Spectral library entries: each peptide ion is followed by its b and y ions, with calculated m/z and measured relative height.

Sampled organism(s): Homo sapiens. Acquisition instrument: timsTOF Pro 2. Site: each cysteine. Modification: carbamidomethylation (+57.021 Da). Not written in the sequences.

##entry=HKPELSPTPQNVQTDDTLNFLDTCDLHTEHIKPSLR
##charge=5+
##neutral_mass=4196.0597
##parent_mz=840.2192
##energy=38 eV
Mass	Int.	annotation
605.341	100	b5
728.881	74	b13++
615.317	72	b11++
472.288	64	y4
789.425	62	b7
558.296	55	b10++
967.991	54	y16++
1041.526	54	y17++
492.257	53	b4
600.383	51	y5
494.267	50	b9++
664.852	49	b12++
266.161	48	b2
911.449	48	y15++
836.918	45	b15++
540.812	45	y9++
1132.053	44	b20++
665.883	43	y11++
1080.616	42	y9
723.397	40	y12++
894.432	39	b16++
944.955	39	b17++
692.373	36	b6
1058.519	36	b19++
853.936	35	y14++
1328.696	32	b12
1456.754	32	b13
890.473	31	b8
850.526	29	y7
375.235	28	y3
445.740	26	b8++
1155.089	23	y19++
1371.164	22	y23++
1098.547	16	y18++
1001.497	13	b18++
END

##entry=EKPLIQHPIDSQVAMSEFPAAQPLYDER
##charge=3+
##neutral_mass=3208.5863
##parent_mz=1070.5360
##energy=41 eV
Mass	Int.	annotation
1026.017	100	b18++
419.188	99	y3
844.445	89	b15++
653.825	86	y11++
580.291	82	y10++
693.872	80	b12++
792.389	73	y6
1074.543	72	b19++
952.483	69	b17++
1251.092	67	y22++
582.252	54	y4
743.407	53	b13++
1077.494	44	y19++
1056.620	44	b9
778.925	39	b14++
1314.678	38	b24++
991.484	34	y8
920.447	30	y7
1306.643	28	y11
1159.574	21	y10
END

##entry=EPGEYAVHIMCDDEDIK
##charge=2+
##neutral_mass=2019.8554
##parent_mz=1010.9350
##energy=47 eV
Mass	Int.	annotation
734.320	100	y6
1025.391	100	y8
504.266	67	y4
1275.534	63	y10
619.293	61	y5
413.167	54	b4
647.267	46	b6
996.479	43	b9
1138.475	43	y9
746.336	36	b7
894.351	29	y7
1127.519	26	b10
883.394	23	b8
END

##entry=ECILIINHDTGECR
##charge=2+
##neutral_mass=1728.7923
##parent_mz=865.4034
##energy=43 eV
Mass	Int.	annotation
290.081	100	b2
1101.474	48	y9
335.150	46	y2
737.288	39	y6
403.165	36	b3
516.249	35	b4
629.333	32	b5
988.390	30	y8
993.519	30	b8
622.261	27	y5
874.347	25	y7
1327.642	24	y11
1395.657	23	b12
1440.726	17	y12
END

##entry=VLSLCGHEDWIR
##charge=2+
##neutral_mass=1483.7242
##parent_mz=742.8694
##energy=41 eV
Mass	Int.	annotation
1072.463	100	y8
718.352	65	y5
474.282	61	y3
912.432	50	y7
300.192	50	b3
1272.579	47	y10
767.387	44	b7
589.309	39	y4
855.411	32	y6
1011.456	32	b9
1185.547	29	y9
1385.663	21	y11
END

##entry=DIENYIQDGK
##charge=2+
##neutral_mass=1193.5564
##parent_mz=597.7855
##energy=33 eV
Mass	Int.	annotation
966.453	100	y8
319.161	93	y3
837.410	69	y7
472.204	63	b4
560.304	53	y5
447.220	47	y4
723.367	40	y6
END

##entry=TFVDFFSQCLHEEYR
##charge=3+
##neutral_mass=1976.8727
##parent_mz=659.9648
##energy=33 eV
Mass	Int.	annotation
684.804	100	y10++
611.269	92	y9++
865.386	90	y13++
596.267	79	y4
815.851	75	y12++
758.338	74	y11++
567.753	58	y8++
733.326	53	y5
249.123	50	b2
503.724	49	y7++
846.410	42	y6
1006.441	41	y7
972.446	36	b8
756.335	35	b12++
820.856	34	b13++
463.219	31	b4
902.388	29	b14++
467.225	28	y3
338.182	22	y2
938.920	20	y14++
348.192	18	b3
1221.532	17	y9
1368.600	15	y10
610.287	12	b5
1134.500	6	y8
END

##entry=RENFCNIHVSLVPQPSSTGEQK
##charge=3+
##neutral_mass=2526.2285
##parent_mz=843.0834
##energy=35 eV
Mass	Int.	annotation
735.370	100	b12++
529.759	95	y10++
536.243	84	b8++
629.293	83	b10++
461.235	76	y4
685.835	76	b11++
1127.039	67	b20++
1058.511	62	y10
585.777	62	b9++
1357.696	60	y13
547.262	55	b4
934.420	47	b7
783.896	44	b13++
1257.579	43	b10
833.400	40	y8
821.336	38	b6
1157.580	38	y11
562.283	38	y5
961.458	32	y9
1062.518	31	b19++
END

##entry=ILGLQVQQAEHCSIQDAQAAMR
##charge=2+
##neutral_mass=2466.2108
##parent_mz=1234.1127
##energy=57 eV
Mass	Int.	annotation
525.340	100	b5
1377.694	99	b12
880.525	96	b8
762.356	71	y7
1003.499	71	y9
576.292	66	y5
1090.531	64	y10
647.329	63	y6
1217.664	56	b11
624.408	55	b6
752.466	53	b7
951.562	48	b9
448.234	42	y4
890.415	40	y8
1387.620	20	y12
END

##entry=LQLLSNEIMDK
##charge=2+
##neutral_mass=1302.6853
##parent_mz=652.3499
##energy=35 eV
Mass	Int.	annotation
836.382	100	y7
635.307	84	y5
393.180	76	y3
749.350	70	y6
798.436	65	b7
1190.609	57	y10
242.150	45	b2
911.520	43	b8
1062.550	21	y9
END

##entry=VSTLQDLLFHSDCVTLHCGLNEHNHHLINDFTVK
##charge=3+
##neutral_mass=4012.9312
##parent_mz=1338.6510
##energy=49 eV
Mass	Int.	annotation
1017.562	100	b9
949.535	80	y8
1206.078	69	b21++
1024.492	54	y17++
494.297	51	y4
723.367	48	y6
644.325	34	b6
757.409	32	b7
836.451	30	y7
1339.129	29	b23++
END

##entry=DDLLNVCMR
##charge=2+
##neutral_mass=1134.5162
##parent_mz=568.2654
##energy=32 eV
Mass	Int.	annotation
670.341	100	b6
565.258	99	y4
679.301	76	y5
792.385	74	y6
905.470	64	y7
466.190	49	y3
END

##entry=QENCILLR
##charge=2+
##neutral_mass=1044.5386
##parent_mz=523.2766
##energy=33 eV
Mass	Int.	annotation
758.350	100	b6
788.445	86	y6
674.402	84	y5
514.371	76	y4
372.151	73	b3
288.203	68	y2
401.287	67	y3
871.434	59	b7
917.487	36	y7
END

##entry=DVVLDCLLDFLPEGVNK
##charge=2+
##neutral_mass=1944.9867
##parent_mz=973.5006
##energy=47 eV
Mass	Int.	annotation
643.341	100	y6
1190.576	96	b10
542.282	93	b5
1018.520	92	y9
756.425	90	y7
702.313	86	b6
417.246	80	y4
261.156	76	y2
1131.604	66	y10
1043.508	47	b9
903.493	35	y8
815.397	33	b7
1404.719	24	y12
1519.746	21	y13
END